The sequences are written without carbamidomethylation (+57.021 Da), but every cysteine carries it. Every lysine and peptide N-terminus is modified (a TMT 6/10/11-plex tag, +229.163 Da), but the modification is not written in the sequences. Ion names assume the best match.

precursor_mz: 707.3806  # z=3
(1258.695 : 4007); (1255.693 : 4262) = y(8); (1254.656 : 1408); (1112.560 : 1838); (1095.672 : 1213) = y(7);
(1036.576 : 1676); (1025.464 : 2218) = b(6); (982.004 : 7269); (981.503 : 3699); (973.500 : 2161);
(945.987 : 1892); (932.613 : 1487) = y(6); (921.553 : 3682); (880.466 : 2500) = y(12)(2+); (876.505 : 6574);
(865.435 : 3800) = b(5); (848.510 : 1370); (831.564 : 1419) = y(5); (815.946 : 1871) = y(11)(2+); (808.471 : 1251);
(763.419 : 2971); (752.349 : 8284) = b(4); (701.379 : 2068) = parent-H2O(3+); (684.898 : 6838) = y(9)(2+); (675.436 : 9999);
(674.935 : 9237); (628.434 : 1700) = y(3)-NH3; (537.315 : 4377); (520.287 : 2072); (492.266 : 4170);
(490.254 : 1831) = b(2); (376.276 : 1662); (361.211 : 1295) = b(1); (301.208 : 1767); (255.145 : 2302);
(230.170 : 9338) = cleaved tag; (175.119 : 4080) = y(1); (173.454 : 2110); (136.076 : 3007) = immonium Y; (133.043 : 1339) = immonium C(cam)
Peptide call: MEFDICYTSVLKR
Probability: 99%
Modified residues: only the fixed ones; Chemical formula: C89[13C]8H156N20[15N]2O26S2; Theoretical neutral mass: 2119.1212 Da; Precursor error: -0.6 ppm; Explained intensity: 43%; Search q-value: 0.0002; Source protein: Phosphoglycerate mutase 2 (PGAM2, P15259); Position in protein: 50-62; Observed mass: 2119.120 Da
Looks chimeric with: FDLTGIPPAPR (2+, m/z 706.91): b(2) (492.266); y(5) (537.315); b(5) (763.419); y(8) (808.471); b(6) (876.505); y(9) (921.553); y(10) (1036.576)

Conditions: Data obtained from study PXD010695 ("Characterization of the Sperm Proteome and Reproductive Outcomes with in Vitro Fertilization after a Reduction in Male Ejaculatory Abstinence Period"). Taxon: Homo sapiens. Conditions of this sample: material: sperm from semen; clinical group: normal. Enzyme used for proteolysis: trypsin. Instrument: Orbitrap Fusion; fragmentation: HCD.